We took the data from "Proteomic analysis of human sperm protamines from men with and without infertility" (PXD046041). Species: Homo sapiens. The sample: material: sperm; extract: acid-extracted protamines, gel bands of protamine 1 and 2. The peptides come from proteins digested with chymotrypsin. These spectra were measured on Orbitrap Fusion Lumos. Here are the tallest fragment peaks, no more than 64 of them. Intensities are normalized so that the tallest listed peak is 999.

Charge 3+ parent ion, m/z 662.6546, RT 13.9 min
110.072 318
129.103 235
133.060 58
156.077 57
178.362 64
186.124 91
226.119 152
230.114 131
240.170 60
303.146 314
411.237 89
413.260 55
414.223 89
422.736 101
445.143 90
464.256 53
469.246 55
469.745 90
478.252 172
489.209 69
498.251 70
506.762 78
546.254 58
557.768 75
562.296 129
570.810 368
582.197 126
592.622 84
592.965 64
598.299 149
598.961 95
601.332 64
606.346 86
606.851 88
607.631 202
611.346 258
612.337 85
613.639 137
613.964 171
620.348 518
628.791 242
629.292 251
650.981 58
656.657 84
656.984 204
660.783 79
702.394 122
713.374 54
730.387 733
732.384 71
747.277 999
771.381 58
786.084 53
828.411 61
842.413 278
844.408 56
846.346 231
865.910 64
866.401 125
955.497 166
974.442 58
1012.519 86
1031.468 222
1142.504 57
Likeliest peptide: no reliable match